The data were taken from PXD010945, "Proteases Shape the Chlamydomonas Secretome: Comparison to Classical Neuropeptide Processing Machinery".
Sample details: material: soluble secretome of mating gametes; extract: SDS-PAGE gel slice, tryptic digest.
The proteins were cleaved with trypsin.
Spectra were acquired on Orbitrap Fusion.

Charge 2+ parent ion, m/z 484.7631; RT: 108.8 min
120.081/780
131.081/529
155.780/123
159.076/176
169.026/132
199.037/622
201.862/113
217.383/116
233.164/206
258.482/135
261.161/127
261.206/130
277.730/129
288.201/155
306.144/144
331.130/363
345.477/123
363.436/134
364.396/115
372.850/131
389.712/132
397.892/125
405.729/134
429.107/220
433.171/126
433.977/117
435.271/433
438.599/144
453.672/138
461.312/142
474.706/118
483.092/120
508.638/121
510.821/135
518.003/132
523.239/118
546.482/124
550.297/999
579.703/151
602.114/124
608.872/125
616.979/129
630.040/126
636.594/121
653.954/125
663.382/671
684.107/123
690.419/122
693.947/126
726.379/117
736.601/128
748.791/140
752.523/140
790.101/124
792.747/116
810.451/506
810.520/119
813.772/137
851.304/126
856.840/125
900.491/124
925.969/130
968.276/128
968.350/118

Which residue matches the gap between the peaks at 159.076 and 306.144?
It works out to 147.068, which fits phenylalanine (F) (residue mass 147.068).

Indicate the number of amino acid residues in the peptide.
8 residues long.

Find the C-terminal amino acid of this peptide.
R, that is, arginine.

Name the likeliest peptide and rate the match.
SAFLDFLR
Conf.: 0.99

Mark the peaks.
[(120.081, "imm. F"), (131.081, "a2"), (159.076, "b2"), (288.201, "y2"), (306.144, "b3"), (405.729, "y6++"), (435.271, "y3"), (550.297, "y4"), (663.382, "y5"), (810.451, "y6")]

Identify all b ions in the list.
b2 and b3.